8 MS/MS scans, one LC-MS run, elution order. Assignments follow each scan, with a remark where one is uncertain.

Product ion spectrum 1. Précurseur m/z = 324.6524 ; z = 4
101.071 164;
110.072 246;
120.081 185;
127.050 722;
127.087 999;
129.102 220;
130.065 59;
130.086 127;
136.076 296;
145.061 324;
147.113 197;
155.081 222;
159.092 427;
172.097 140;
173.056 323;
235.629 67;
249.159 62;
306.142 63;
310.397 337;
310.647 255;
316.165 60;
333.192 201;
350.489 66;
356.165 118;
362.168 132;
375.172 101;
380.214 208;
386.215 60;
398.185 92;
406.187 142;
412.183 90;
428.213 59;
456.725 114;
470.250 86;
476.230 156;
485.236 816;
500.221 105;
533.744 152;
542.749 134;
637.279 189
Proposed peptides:
- GPGDGGNRDHWK, probability 0.99
Fragment ions:
mz,ion
127.087,a2
485.236,y8++
159.092,immonium W
310.397,y11++++
145.061,GD-CO internal
173.056,GD internal
310.647,y11++++ isotope
110.072,immonium H
155.081,b2
129.102,y1-H2O
333.192,y2
147.113,y1
476.230,y8-H2O++
533.744,y9-H2O++
542.749,y9++
362.168,y9+++
130.086,y1-NH3
356.165,b8++
456.725,y7++
470.250,y3
235.629,y3++
316.165,y2-NH3
428.213,y6++

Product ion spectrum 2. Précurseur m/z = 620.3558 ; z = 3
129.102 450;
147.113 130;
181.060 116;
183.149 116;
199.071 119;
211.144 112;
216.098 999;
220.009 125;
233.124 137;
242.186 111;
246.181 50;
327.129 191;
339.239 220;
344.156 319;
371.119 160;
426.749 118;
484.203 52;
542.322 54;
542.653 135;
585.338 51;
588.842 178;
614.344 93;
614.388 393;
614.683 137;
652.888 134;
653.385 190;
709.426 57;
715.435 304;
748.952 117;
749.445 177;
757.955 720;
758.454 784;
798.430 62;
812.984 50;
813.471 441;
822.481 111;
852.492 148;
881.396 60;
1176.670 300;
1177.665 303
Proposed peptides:
- SQQPLKPQVHTPVATVK with an M+1 precursor, probability 0.90
Fragment ions:
mz,ion
216.098,b2
758.454,y14++ isotope
757.955,y14++
129.102,y1-H2O
813.471,y15-NH3++
614.388,y6
344.156,b3
715.435,y7
1177.665,y11 isotope
1176.670,y11
339.239,PLK internal
327.129,b3-NH3
653.385,y12++ isotope
588.842,y11++
749.445,y14-NH3++
852.492,y8
614.683,precursor-NH3+++ isotope
652.888,y12++
147.113,y1
199.071,b2-NH3
426.749,y8++
748.952,y14-H2O++
183.149,PL-CO internal
211.144,PL internal
242.186,LK internal
614.344,precursor-NH3+++
798.430,b15-NH3++
709.426,y13++
812.984,y15-H2O++
246.181,y2

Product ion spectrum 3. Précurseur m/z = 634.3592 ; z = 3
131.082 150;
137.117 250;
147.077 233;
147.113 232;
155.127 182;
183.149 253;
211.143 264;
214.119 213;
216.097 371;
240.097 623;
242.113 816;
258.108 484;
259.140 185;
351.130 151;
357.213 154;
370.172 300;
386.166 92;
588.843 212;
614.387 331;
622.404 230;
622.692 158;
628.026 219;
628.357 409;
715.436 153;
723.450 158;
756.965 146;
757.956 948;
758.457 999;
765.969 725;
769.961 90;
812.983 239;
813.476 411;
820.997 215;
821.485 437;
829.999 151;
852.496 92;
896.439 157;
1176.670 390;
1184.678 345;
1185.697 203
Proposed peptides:
- (carb)-SQQPLKPQVHTPVATVK, probability 0.90
Fragment ions:
mz,ion
758.457,y14++ isotope
757.956,y14++
813.476,y15-NH3++
628.357,precursor-H2O+++
1176.670,y11
614.387,y6
812.983,y15-H2O++
147.113,y1
588.843,y11++
715.436,y7
852.496,y8

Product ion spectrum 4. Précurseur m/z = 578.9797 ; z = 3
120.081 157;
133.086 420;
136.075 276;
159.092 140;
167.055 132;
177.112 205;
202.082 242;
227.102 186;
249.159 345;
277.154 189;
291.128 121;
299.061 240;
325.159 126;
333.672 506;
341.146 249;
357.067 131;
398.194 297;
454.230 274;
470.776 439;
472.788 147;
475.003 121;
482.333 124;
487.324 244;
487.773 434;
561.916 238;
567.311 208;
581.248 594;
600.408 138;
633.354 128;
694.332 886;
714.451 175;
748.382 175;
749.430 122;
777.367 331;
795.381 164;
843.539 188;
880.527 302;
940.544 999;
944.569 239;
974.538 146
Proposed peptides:
- (ac)-MVHGNITPENIILNK, probability 0.90
Fragment ions:
mz,ion
940.544,y8
694.332,b6
581.248,b5
470.776,y8++
777.367,b7-H2O
398.194,b7++
454.230,PENI internal
341.146,PEN internal
487.324,y4
567.311,PENII internal
227.102,PE internal
714.451,y6
795.381,b7
600.408,y5
291.128,b5++

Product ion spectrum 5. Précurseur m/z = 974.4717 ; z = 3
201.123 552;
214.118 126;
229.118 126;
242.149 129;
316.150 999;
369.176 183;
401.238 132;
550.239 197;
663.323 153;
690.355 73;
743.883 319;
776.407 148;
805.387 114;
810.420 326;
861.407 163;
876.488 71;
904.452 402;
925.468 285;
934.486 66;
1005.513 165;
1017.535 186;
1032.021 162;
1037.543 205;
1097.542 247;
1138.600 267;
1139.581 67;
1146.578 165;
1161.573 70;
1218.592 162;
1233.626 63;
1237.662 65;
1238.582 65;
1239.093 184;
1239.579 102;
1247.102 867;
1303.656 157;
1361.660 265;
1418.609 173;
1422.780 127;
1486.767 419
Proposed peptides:
- SLDIGNQMNVSEEM(ox)KVTNIGNQQIDK, probability 0.90
Fragment ions:
mz,ion
316.150,b3
1247.102,y22++
201.123,b2
1486.767,y13-H2O
925.468,y16++
1097.542,y19++
1239.093,y22-NH3++ isotope
1218.592,y21++
1032.021,y18++
1303.656,y23++
1161.573,y20++
1238.582,y22-NH3++

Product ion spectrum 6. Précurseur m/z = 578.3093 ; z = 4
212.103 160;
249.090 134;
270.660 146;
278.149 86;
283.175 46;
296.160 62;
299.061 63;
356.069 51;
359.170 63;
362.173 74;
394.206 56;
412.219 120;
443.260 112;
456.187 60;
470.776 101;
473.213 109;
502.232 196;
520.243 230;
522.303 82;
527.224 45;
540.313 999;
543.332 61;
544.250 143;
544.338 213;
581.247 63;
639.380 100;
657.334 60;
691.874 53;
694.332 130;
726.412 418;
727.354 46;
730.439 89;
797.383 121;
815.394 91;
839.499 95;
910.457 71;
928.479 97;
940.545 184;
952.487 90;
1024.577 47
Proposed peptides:
- M(ox)TLGTPPTLPNFNALSVPPAGAK, probability 0.99
Fragment ions:
mz,ion
540.313,y6
726.412,y8
520.243,b5
502.232,b5-H2O
212.103,PN internal
270.660,y6++
544.250,PNFNA internal
249.090,b2
797.383,b8-H2O
443.260,y5
473.213,PNFN internal
639.380,y7
928.479,b9
839.499,y9
815.394,b8
278.149,TPP-H2O internal
362.173,b3
359.170,PNF internal
296.160,TPP internal
657.334,PNFNAL internal
394.206,PPAGA internal
691.874,y14++
1024.577,y11

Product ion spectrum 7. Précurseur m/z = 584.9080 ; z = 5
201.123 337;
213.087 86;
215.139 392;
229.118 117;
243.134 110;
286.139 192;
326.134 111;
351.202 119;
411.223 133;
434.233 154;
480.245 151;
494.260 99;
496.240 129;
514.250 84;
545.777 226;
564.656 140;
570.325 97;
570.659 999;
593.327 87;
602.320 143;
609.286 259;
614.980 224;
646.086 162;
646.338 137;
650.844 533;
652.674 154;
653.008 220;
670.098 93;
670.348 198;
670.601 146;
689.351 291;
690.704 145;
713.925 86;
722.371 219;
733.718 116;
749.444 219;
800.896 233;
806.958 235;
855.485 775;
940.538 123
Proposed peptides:
- ELPPGVEELLNKGQDPLADRGEKDTAK with an M+1 precursor, probability 0.90
Fragment ions:
mz,ion
650.844,y12++
215.139,a2
201.123,y2-NH3
609.286,PPGVEE internal
800.896,y15++
545.777,y10++
614.980,y17+++
653.008,y18+++ isotope
722.371,b7
286.139,GVE internal
652.674,y18+++
480.245,PPGVE internal
602.320,y11++
351.202,PPGV internal
243.134,b2
494.260,b5
593.327,b6

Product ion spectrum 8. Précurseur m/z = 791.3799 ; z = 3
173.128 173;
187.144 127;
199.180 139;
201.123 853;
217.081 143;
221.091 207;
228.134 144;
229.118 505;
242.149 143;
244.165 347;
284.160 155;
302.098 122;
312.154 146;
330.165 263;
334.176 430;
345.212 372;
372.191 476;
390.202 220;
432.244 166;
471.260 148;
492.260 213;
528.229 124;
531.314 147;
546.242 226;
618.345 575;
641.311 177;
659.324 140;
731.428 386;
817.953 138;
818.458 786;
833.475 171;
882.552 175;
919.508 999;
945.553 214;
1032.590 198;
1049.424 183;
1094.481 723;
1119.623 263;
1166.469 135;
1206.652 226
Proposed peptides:
- DLTDTLMDNM(ox)SSLTSLSVSTPK, probability 0.60
- DLTDTLM(ox)DNMSSLTSLSVSTPK, probability 0.35
Fragment ions for the leading candidate:
mz,ion
919.508,y9
201.123,a2
818.458,y8
618.345,y6
229.118,b2
731.428,y7
345.212,y3
244.165,y2
330.165,b3
1119.623,y11
546.242,b5
1206.652,y12
1032.590,y10
641.311,b6-H2O
432.244,y4
531.314,y5
312.154,b3-H2O
217.081,TD internal
659.324,b6
1166.469,b10
528.229,b5-H2O

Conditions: Sample: Homo sapiens. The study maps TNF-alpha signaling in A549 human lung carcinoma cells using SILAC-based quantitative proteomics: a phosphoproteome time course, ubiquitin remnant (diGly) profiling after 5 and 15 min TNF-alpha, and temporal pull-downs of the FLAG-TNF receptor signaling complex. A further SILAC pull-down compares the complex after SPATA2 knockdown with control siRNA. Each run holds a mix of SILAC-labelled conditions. Conditions of this sample: strain: A549; material: cells; treatment: TNF-alpha; extract: FLAG-TNF receptor complex pull-down, in-gel digestion; method: SILAC labelling; fraction: 3. The proteins were cleaved with trypsin. How were the ions fragmented? By HCD.